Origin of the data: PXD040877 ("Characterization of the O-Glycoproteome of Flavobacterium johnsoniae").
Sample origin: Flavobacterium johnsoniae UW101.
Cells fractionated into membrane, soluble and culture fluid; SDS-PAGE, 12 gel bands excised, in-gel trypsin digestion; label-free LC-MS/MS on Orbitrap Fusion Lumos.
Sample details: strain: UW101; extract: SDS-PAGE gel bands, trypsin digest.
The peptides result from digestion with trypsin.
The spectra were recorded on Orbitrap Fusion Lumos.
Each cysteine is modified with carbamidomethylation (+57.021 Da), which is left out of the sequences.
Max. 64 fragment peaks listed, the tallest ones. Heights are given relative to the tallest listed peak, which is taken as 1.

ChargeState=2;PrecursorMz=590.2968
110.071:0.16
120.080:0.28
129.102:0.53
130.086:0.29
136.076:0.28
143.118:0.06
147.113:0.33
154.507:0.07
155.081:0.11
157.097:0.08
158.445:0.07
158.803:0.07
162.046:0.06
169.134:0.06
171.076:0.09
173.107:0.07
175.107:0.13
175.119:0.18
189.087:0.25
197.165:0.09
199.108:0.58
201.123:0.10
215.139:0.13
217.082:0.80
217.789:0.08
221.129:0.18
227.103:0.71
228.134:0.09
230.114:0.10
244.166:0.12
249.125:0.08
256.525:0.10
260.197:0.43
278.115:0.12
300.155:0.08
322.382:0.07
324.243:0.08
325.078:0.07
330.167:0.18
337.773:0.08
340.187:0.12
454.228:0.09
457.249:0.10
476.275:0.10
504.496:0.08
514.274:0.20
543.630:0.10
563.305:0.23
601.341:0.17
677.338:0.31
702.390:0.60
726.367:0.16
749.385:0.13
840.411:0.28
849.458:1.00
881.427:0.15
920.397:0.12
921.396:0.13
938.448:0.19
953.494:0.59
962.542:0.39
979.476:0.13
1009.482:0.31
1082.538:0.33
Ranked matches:
#1 PELNYSTDIK: 0.99
Mods: none
Molecular formula: C52H82N12O19
Explained intensity: 41%
Cleavages seen: 8 of 9
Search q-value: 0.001
Termini: one end was not made by the enzyme
Annotation:
y1 147.113
y2 260.197
y4 476.275
y5 563.305
y6 726.367
y7 840.411
y8 953.494
y9 1082.538
b2 227.103
b3 340.187
b4 454.228
b8 920.397
y1-H2O 129.102
y1-NH3 130.086
a2 199.108
internal TDI 330.167
Imm-Y 136.076
b8 isotope 921.396